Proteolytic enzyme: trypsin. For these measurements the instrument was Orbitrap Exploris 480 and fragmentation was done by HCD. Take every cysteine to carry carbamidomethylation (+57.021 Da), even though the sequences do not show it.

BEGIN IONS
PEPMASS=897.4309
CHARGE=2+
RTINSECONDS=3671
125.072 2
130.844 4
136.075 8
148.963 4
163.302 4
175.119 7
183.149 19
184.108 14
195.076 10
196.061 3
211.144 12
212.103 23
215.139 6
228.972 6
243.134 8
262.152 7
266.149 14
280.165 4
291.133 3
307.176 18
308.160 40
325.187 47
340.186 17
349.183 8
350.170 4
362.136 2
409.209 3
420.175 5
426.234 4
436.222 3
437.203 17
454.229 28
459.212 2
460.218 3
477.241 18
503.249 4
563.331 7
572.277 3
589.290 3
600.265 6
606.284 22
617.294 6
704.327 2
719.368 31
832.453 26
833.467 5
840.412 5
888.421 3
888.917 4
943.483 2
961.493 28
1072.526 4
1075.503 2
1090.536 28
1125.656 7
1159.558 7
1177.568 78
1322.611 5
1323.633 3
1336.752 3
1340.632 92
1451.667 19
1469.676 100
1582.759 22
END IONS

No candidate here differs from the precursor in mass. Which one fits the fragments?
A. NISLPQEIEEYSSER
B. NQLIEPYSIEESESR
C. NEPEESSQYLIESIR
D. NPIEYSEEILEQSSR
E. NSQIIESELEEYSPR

D, i.e. NPIEYSEEILEQSSR. The number of matched b and y ions is 2 for A, 3 for B, 2 for C, 21 for D and 2 for E.

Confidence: near certain, 99%
Annotated peaks: 175.119 [y1]; 262.152 [y2]; 349.183 [y3]; 477.241 [y4]; 606.284 [y5]; 719.368 [y6]; 832.453 [y7]; 961.493 [y8]; 1090.536 [y9]; 1177.568 [y10]; 589.290 [y10++]; 1340.632 [y11]; 1469.676 [y12]; 1582.759 [y13]; 840.412 [y14++]; 212.103 [b2]; 325.187 [b3]; 454.229 [b4]; 617.294 [b5]; 704.327 [b6]; 1075.503 [b9]; 460.218 [y4-NH3]; 943.483 [y8-H2O]; 1072.526 [y9-H2O]; 1159.558 [y10-H2O]; 1322.611 [y11-H2O]; 1451.667 [y12-H2O]; 195.076 [b2-NH3]; 307.176 [b3-H2O]; 308.160 [b3-NH3]; 436.222 [b4-H2O]; 437.203 [b4-NH3]; 600.265 [b5-NH3]; 184.108 [a2]; 426.234 [a4]; 888.421 [p-H2O++]; 888.917 [p-NH3++]; 183.149 [PI-CO internal]; 211.144 [PI internal]; 215.139 [IE-CO internal]; 243.134 [IE internal]; 340.186 [PIE internal]; 503.249 [PIEY internal]; 136.075 [immonium Y]